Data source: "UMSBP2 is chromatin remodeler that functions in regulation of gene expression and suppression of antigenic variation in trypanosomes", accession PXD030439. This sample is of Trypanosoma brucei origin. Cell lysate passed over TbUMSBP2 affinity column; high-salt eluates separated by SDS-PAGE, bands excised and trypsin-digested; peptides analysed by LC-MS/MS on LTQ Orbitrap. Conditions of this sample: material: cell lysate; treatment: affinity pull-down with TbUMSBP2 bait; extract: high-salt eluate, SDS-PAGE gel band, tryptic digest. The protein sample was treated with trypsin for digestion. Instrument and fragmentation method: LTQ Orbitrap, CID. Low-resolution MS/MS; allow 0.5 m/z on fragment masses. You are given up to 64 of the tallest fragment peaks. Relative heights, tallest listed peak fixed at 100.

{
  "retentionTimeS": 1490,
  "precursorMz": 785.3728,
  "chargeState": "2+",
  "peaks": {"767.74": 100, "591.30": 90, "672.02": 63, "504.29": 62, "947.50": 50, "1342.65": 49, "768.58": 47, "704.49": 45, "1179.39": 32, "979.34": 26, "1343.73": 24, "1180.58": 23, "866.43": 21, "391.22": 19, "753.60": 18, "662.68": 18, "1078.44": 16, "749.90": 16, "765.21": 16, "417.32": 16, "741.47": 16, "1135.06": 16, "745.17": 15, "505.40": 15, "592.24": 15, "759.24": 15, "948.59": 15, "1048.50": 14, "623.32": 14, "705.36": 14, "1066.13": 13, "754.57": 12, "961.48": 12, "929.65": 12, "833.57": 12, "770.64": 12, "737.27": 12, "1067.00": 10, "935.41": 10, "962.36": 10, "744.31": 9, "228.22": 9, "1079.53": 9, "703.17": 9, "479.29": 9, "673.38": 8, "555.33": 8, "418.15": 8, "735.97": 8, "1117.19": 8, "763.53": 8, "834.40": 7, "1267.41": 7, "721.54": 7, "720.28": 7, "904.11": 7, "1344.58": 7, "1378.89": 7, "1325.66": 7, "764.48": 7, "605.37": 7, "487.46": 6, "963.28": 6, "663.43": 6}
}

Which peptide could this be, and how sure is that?
VQYTMNELSSNQR
Est. probability: 0.99

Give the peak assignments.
{"417.32": "y(3)", "504.29": "y(4)", "591.30": "y(5)", "704.49": "y(6)", "833.57": "y(7)", "947.50": "y(8)", "1078.44": "y(9)", "1179.39": "y(10)", "1342.65": "y(11)", "672.02": "y(11)++", "735.97": "y(12)++", "228.22": "b(2)", "391.22": "b(3)", "623.32": "b(5)", "737.27": "b(6)", "866.43": "b(7)", "979.34": "b(8)", "1325.66": "y(11)-NH3", "605.37": "b(5)-H2O", "720.28": "b(6)-NH3", "961.48": "b(8)-H2O", "1048.50": "b(9)-H2O", "505.40": "y(4) 13C", "592.24": "y(5) 13C", "705.36": "y(6) 13C", "834.40": "y(7) 13C", "948.59": "y(8) 13C", "1079.53": "y(9) 13C", "1180.58": "y(10) 13C", "1343.73": "y(11) 13C"}

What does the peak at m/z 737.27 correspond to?
At m/z 737.27 the ion is b(6), which denotes the first 6 residues (VQYTMN), charge 1+.